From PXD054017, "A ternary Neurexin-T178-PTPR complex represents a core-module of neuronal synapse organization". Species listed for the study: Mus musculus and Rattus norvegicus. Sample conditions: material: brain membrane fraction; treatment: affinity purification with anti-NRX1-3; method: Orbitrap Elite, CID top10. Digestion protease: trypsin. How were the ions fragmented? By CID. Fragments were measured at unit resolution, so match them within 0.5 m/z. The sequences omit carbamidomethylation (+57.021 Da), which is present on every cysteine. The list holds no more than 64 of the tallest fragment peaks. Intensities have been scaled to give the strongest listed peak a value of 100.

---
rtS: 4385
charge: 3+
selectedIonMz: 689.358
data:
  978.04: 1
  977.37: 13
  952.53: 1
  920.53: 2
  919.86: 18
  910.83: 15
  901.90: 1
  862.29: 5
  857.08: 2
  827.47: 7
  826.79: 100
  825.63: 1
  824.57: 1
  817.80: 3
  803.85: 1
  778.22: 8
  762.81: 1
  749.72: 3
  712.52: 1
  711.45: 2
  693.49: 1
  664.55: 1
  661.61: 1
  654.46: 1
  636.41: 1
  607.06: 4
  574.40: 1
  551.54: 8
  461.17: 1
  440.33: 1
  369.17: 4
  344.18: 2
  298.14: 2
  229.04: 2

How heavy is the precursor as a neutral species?
Result 2065.052 Da; calc: (m/z − 1.00728) × 3.

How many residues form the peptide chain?
Residue count: 19.

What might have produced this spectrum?
IDS[+27.9949]APGLGDFLQLHIEQGK
Estimated probability: 85%
Alternatives: [+27.9949]-IDSAPGLGDFLQLHIEQGK (confidence 5%)
Localization is not certain.

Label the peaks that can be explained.
551.54 y15+++ | 607.06 y10++ | 749.72 y13++ | 778.22 y14++ | 826.79 y15++ | 862.29 y16++ | 910.83 y17-H2O++ or y17-NH3++ | 919.86 y17++ | 977.37 y18++

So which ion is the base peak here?
That's y15++ at m/z 826.79, in other words the last 15 residues (PGLGDFLQLHIEQGK), charge 2+.

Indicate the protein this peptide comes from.
Neurexin-3 (Nrxn3, Q6P9K9, Mus musculus), residues 1134 to 1152; the same sequence is also encoded elsewhere (other genes: 3).

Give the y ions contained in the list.
y10, y13, y14, y15, y16, y17 and y18.